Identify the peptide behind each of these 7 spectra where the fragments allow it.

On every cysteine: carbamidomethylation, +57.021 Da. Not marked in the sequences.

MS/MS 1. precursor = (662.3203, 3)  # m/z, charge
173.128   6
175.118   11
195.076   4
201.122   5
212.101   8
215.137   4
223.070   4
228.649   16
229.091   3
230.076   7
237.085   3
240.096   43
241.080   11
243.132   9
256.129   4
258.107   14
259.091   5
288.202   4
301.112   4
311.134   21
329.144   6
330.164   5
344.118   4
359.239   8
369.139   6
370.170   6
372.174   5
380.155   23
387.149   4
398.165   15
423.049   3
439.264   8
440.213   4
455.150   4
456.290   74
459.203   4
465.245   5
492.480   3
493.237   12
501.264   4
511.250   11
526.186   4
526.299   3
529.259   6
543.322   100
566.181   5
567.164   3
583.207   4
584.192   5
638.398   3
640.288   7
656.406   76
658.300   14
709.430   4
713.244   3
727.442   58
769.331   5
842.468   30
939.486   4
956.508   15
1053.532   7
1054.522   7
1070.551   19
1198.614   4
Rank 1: Q[+0.9840]QASLEEQNNDALSPAIR (98%)
Molecular formula: C81H133N25O33
Error: -5.4 ppm
Backbone bonds with an ion: 15 of 17
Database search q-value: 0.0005
Neutral mass: 1983.939 Da
Annotated peaks:
173.128   6 int(SL-CO)
175.118   11 y1
195.076   4 none
201.122   5 int(SL)
212.101   8 none
215.137   4 int(LE-CO)
223.070   4 none
228.649   16 y4^2
229.091   3 int(NN)
230.076   7 int(ND)
237.085   3 none
240.096   43 b2-H2O
241.080   11 b2-NH3
243.132   9 int(LE)
256.129   4 int(SPA)
258.107   14 b2
259.091   5 int(EE)
288.202   4 y2
301.112   4 int(NDA)
311.134   21 b3-H2O
329.144   6 b3
330.164   5 int(SLE)
344.118   4 int(NND)
359.239   8 y3
369.139   6 int(EEQ-H2O)
370.170   6 none
372.174   5 int(LEE)
380.155   23 none
387.149   4 int(EEQ)
398.165   15 b4-H2O
423.049   3 none
439.264   8 y4-NH3
440.213   4 none
455.150   4 none
456.290   74 y4
459.203   4 int(SLEE)
465.245   5 none
492.480   3 none
493.237   12 none
501.264   4 a5
511.250   11 b5-H2O
526.186   4 none
526.299   3 y5-NH3
529.259   6 b5
543.322   100 y5
566.181   5 none
567.164   3 none
583.207   4 none
584.192   5 none
638.398   3 y6-H2O
640.288   7 b6-H2O
656.406   76 y6
658.300   14 b6
709.430   4 y7-H2O
713.244   3 none
727.442   58 y7
769.331   5 b7-H2O
842.468   30 y8
939.486   4 y9-NH3
956.508   15 y9
1053.532   7 y10-NH3
1054.522   7 none
1070.551   19 y10
1198.614   4 y11

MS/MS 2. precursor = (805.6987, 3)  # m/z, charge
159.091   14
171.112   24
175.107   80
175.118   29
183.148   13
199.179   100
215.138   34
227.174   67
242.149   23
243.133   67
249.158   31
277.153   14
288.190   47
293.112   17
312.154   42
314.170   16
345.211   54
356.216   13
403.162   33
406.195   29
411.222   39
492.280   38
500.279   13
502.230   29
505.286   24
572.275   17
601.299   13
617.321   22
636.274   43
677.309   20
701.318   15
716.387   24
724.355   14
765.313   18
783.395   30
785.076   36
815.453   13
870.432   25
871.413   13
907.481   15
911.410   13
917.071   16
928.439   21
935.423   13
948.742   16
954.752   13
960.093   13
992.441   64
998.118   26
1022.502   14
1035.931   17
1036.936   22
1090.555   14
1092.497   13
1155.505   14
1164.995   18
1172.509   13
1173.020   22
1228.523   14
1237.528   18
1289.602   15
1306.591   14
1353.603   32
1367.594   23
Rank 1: [+27.9949]-TLCVVQEGFPTYGGLEGGAM[+15.9949]ER (45%); or T[+27.9949]LCVVQEGFPTYGGLEGGAM[+15.9949]ER (40%)
Same sequence; the site is what is uncertain.
Neutral mass: 2414.074 Da
Annotated peaks for the leading candidate:
159.091   14 none
171.112   24 none
175.107   80 none
175.118   29 y1
183.148   13 none
199.179   100 none
215.138   34 a2
227.174   67 none
242.149   23 none
243.133   67 b2
249.158   31 none
277.153   14 none
288.190   47 none
293.112   17 none
312.154   42 none
314.170   16 none
345.211   54 none
356.216   13 none
403.162   33 b3
406.195   29 none
411.222   39 none
492.280   38 none
500.279   13 none
502.230   29 b4
505.286   24 none
572.275   17 y6-CH4SO
601.299   13 b5
617.321   22 none
636.274   43 y6
677.309   20 y13^2
701.318   15 y7-CH4SO
716.387   24 none
724.355   14 none
765.313   18 y7
783.395   30 none
785.076   36 none
815.453   13 none
870.432   25 none
871.413   13 none
907.481   15 none
911.410   13 none
917.071   16 none
928.439   21 y10-CH4SO
935.423   13 y9
948.742   16 none
954.752   13 none
960.093   13 none
992.441   64 y10
998.118   26 none
1022.502   14 none
1035.931   17 none
1036.936   22 none
1090.555   14 none
1092.497   13 none
1155.505   14 y11
1164.995   18 none
1172.509   13 none
1173.020   22 none
1228.523   14 none
1237.528   18 none
1289.602   15 y13-CH4SO
1306.591   14 none
1353.603   32 y13
1367.594   23 none

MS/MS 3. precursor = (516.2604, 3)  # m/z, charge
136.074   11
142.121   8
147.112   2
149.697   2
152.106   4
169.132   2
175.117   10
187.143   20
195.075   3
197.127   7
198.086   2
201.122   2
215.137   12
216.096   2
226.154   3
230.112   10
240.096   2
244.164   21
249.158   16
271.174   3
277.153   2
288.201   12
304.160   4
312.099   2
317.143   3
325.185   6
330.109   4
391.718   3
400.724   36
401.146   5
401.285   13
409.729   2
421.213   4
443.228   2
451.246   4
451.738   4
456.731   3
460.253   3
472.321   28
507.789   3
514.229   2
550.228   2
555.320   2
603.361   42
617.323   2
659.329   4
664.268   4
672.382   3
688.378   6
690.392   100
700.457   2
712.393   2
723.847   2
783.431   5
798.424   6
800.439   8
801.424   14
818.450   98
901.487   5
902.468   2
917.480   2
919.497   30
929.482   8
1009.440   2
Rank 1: VEVRVEAVNMDER isolated at M+1 (85%)
Molecular formula: C63H108N20O23S
Backbone bonds with an ion: 8 of 12
Neutral mass: 1545.759 Da (M+1 peak)
Annotated peaks:
136.074   11 none
142.121   8 none
147.112   2 none
149.697   2 none
152.106   4 none
169.132   2 none
175.117   10 y1
187.143   20 none
195.075   3 none
197.127   7 none
198.086   2 none
201.122   2 a2
215.137   12 none
216.096   2 none
226.154   3 none
230.112   10 none
240.096   2 none
244.164   21 none
249.158   16 none
271.174   3 none
277.153   2 none
288.201   12 none
304.160   4 y2
312.099   2 none
317.143   3 none
325.185   6 none
330.109   4 none
391.718   3 none
400.724   36 none
401.146   5 none
401.285   13 none
409.729   2 none
421.213   4 none
443.228   2 none
451.246   4 none
451.738   4 none
456.731   3 none
460.253   3 none
472.321   28 none
507.789   3 none
514.229   2 none
550.228   2 y4
555.320   2 none
603.361   42 none
617.323   2 none
659.329   4 y11^2
664.268   4 y5
672.382   3 none
688.378   6 none
690.392   100 none
700.457   2 none
712.393   2 b6
723.847   2 y12^2
783.431   5 b7
798.424   6 none
800.439   8 none
801.424   14 none
818.450   98 none
901.487   5 none
902.468   2 none
917.480   2 none
919.497   30 none
929.482   8 none
1009.440   2 none

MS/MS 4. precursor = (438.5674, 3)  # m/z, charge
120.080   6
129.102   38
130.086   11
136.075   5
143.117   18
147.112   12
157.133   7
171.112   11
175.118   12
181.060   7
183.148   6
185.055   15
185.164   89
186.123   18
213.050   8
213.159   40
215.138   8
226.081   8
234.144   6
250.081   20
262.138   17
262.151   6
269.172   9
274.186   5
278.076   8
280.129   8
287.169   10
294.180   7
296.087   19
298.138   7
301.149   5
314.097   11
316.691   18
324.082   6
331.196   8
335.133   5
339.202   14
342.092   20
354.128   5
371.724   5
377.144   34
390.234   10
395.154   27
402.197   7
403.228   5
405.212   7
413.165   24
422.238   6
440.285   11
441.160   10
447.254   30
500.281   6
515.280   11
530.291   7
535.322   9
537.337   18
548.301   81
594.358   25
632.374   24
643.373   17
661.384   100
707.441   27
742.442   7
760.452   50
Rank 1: D[-18.0106]DEVIVLTGKDK (40%); or DD[-18.0106]EVIVLTGKDK (40%); or DDE[-18.0106]VIVLTGKDK (5%)
Same sequence; the site is what is uncertain.
Neutral mass: 1312.680 Da
Annotated peaks for the leading candidate:
120.080   6 none
129.102   38 y1-H2O
130.086   11 y1-NH3
136.075   5 none
143.117   18 none
147.112   12 y1
157.133   7 none
171.112   11 none
175.118   12 none
181.060   7 none
183.148   6 none
185.055   15 a2
185.164   89 none
186.123   18 none
213.050   8 b2
213.159   40 none
215.138   8 none
226.081   8 none
234.144   6 none
250.081   20 none
262.138   17 y2
262.151   6 none
269.172   9 none
274.186   5 none
278.076   8 none
280.129   8 none
287.169   10 int(TGK)
294.180   7 none
296.087   19 none
298.138   7 none
301.149   5 int(GKD)
314.097   11 a3
316.691   18 none
324.082   6 b3-H2O
331.196   8 y6^2
335.133   5 none
339.202   14 none
342.092   20 b3
354.128   5 none
371.724   5 y7-H2O^2
377.144   34 none
390.234   10 y3
395.154   27 none
402.197   7 int(TGKD)
403.228   5 none
405.212   7 none
413.165   24 a4
422.238   6 none
440.285   11 none
441.160   10 b4
447.254   30 y4
500.281   6 none
515.280   11 none
530.291   7 y5-H2O
535.322   9 none
537.337   18 none
548.301   81 y5
594.358   25 none
632.374   24 none
643.373   17 y6-H2O
661.384   100 y6
707.441   27 none
742.442   7 y7-H2O
760.452   50 y7

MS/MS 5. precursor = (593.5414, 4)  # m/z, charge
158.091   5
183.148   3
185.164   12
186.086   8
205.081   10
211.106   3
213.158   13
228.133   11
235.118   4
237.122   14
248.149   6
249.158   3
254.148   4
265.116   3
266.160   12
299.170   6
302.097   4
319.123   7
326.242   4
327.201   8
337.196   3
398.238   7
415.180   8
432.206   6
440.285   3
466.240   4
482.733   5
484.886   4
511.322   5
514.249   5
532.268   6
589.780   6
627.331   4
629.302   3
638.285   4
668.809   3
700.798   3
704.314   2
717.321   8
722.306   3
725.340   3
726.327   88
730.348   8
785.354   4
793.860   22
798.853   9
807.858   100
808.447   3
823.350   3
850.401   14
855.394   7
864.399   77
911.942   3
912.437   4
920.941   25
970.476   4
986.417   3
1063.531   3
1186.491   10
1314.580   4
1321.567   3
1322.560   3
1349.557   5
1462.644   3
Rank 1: HKAEYTPHVDTGDYIIVLNAD (99%)
Molecular formula: C106H159N27O35
Error: -5.3 ppm
Backbone bonds with an ion: 16 of 20
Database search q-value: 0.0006
Neutral mass: 2370.136 Da
Specificity: one end was not made by the enzyme
Annotated peaks:
158.091   5 int(NA-CO)
183.148   3 none
185.164   12 int(IV-CO)
186.086   8 int(NA)
205.081   10 y2
211.106   3 none
213.158   13 int(IV)
228.133   11 int(LN)
235.118   4 int(PH)
237.122   14 int(YT-CO)
248.149   6 b2-H2O
249.158   3 none
254.148   4 none
265.116   3 int(YT)
266.160   12 b2
299.170   6 int(LNA)
302.097   4 y3-NH3
319.123   7 y3
326.242   4 int(IIV)
327.201   8 int(VLN)
337.196   3 b3
398.238   7 int(VLNA)
415.180   8 y4-NH3
432.206   6 y4
440.285   3 int(IVLN)
466.240   4 b4
482.733   5 b8^2
484.886   4 none
511.322   5 none
514.249   5 y5-NH3
532.268   6 b9^2
589.780   6 b10^2
627.331   4 y6-NH3
629.302   3 b5
638.285   4 none
668.809   3 b12^2
700.798   3 none
704.314   2 none
717.321   8 b13-H2O^2
722.306   3 none
725.340   3 none
726.327   88 b13^2
730.348   8 b6
785.354   4 none
793.860   22 none
798.853   9 b14-H2O^2
807.858   100 b14^2
808.447   3 none
823.350   3 none
850.401   14 none
855.394   7 b15-H2O^2
864.399   77 b15^2
911.942   3 b16-H2O^2
912.437   4 b16-H2O^2 iso1
920.941   25 b16^2
970.476   4 b17^2
986.417   3 none
1063.531   3 b9
1186.491   10 none
1314.580   4 none
1321.567   3 none
1322.560   3 none
1349.557   5 none
1462.644   3 none

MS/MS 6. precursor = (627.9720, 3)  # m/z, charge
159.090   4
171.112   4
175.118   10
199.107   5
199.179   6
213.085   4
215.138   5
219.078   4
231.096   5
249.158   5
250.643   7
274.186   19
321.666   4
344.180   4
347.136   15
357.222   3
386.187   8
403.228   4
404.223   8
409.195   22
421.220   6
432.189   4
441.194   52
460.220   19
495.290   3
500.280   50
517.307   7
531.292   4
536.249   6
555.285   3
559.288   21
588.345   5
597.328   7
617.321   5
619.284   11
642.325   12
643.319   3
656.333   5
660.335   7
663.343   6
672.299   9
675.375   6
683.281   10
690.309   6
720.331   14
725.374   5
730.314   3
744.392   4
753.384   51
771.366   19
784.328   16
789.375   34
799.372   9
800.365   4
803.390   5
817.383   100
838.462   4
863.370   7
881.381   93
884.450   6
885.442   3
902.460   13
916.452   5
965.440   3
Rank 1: M[+15.9949]AQLVTELVPTMDM[+31.9898]VR (50%); or M[+15.9949]AQLVTELVPTM[+31.9898]DMVR (35%)
Same sequence; the site is what is uncertain.
Neutral mass: 1880.894 Da
Annotated peaks for the leading candidate:
159.090   4 none
171.112   4 int(PT-CO)
175.118   10 y1
199.107   5 int(PT)
199.179   6 none
213.085   4 int(TE-H2O)
215.138   5 none
219.078   4 b2
231.096   5 int(TE)
249.158   5 none
250.643   7 none
274.186   19 y2
321.666   4 none
344.180   4 int(TEL)
347.136   15 b3
357.222   3 none
386.187   8 none
403.228   4 none
404.223   8 none
409.195   22 none
421.220   6 none
432.189   4 y7-H2O^2
441.194   52 y7^2
460.220   19 b4
495.290   3 b5-CH4SO
500.280   50 none
517.307   7 none
531.292   4 a5
536.249   6 none
555.285   3 y14^3
559.288   21 b5
588.345   5 none
597.328   7 none
617.321   5 none
619.284   11 none
642.325   12 b6-H2O
643.319   3 none
656.333   5 none
660.335   7 b6
663.343   6 none
672.299   9 none
675.375   6 none
683.281   10 y5
690.309   6 none
720.331   14 none
725.374   5 b7-CH4SO
730.314   3 none
744.392   4 none
753.384   51 none
771.366   19 b7-H2O
784.328   16 y6
789.375   34 b7
799.372   9 none
800.365   4 none
803.390   5 none
817.383   100 none
838.462   4 b8-CH4SO
863.370   7 y7-H2O
881.381   93 y7
884.450   6 b8-H2O
885.442   3 b8-NH3
902.460   13 b8
916.452   5 none
965.440   3 none

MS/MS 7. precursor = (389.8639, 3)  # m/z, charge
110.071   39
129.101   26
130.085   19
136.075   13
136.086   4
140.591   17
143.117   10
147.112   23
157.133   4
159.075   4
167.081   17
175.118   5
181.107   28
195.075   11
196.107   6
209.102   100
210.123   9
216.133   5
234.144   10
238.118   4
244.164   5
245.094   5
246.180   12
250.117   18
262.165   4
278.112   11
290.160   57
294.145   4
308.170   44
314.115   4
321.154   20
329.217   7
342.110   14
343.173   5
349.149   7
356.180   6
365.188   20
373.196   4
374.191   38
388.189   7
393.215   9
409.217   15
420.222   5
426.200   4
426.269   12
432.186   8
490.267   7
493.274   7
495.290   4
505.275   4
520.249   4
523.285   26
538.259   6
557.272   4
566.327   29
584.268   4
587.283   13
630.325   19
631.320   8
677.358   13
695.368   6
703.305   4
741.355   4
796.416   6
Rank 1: HAVTEAS[-18.0106]PM[+15.9949]VK (85%)
Molecular formula: C50H82N14O16S
Error: -4.7 ppm
Backbone bonds with an ion: 8 of 10
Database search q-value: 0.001
Neutral mass: 1166.570 Da
Annotated peaks:
110.071   39 imm. H
129.101   26 y1-H2O
130.085   19 y1-NH3
136.075   13 none
136.086   4 none
140.591   17 none
143.117   10 none
147.112   23 y1
157.133   4 none
159.075   4 none
167.081   17 int(S[-18.0106]P)
175.118   5 none
181.107   28 a2
195.075   11 none
196.107   6 b4-H2O^2
209.102   100 b2
210.123   9 none
216.133   5 none
234.144   10 none
238.118   4 int(AS[-18.0106]P)
244.164   5 none
245.094   5 int(PM[+15.9949])
246.180   12 y2
250.117   18 none
262.165   4 none
278.112   11 none
290.160   57 b3-H2O
294.145   4 none
308.170   44 b3
314.115   4 int(S[-18.0106]PM[+15.9949])
321.154   20 none
329.217   7 y3-CH4SO
342.110   14 none
343.173   5 none
349.149   7 none
356.180   6 none
365.188   20 none
373.196   4 none
374.191   38 none
388.189   7 b8^2
393.215   9 y3
409.217   15 b4
420.222   5 none
426.200   4 none
426.269   12 y4-CH4SO
432.186   8 none
490.267   7 y4
493.274   7 none
495.290   4 y5-CH4SO
505.275   4 none
520.249   4 b5-H2O
523.285   26 none
538.259   6 b5
557.272   4 none
566.327   29 y6-CH4SO
584.268   4 none
587.283   13 none
630.325   19 y6
631.320   8 none
677.358   13 none
695.368   6 y7-CH4SO
703.305   4 none
741.355   4 y7-H2O
796.416   6 y8-CH4SO

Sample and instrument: Digest: trypsin. Recorded with HCD fragmentation (instrument: Orbitrap Fusion Lumos).